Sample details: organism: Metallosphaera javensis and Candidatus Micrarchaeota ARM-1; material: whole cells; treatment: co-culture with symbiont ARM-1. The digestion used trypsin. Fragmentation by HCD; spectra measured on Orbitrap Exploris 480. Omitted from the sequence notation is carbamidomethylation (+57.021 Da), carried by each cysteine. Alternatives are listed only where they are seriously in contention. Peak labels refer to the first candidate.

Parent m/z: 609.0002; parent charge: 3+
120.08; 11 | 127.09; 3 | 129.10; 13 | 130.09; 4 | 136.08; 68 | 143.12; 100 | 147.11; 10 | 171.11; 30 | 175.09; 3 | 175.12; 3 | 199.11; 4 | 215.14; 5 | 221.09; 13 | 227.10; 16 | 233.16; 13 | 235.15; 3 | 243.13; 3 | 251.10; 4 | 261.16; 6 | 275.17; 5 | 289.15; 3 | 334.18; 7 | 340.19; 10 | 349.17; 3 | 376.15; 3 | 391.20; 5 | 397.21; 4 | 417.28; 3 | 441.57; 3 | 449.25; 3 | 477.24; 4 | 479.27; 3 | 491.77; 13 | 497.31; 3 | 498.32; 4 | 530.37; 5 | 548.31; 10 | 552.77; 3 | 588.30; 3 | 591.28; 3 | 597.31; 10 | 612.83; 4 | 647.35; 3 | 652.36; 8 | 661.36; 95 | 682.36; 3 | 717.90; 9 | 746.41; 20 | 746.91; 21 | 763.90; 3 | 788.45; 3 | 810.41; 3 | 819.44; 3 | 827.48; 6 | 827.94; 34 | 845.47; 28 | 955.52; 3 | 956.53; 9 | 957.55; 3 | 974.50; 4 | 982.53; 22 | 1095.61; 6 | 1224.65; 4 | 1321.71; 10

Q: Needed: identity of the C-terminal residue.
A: The residue is lysine (K).

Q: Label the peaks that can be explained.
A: y1 +K = 147.11; y3 +GA = 275.17; y8 = 845.47; y9 +H = 982.53; y9^2+ = 491.77; y10 +L = 1095.61; y10^2+ = 548.31; y11 +E = 1224.65; y11^2+ = 612.83; y12 +P = 1321.71; y12^2+ = 661.36; y13^2+ +L = 717.90; y14^2+ +G = 746.41; y15^2+ +Y = 827.94; b2 +AV = 171.11; b3 +Y = 334.18; b4 +G = 391.20; y1-H2O = 129.10; y1-NH3 = 130.09; y12-H2O^2+ = 652.36; y15-NH3^2+ = 819.44; a2 = 143.12; int(PE-CO) = 199.11; int(EL-CO) = 215.14; int(YG) = 221.09; int(PE) = 227.10; int(EL) = 243.13; int(LPE) = 340.19; int(GLPE) = 397.21; int(PELH) = 477.24; Imm-Y = 136.08; y14^2+ isotope = 746.91

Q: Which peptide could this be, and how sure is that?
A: AVYGLPELHAEELKGAK
Match confidence: firm, 99%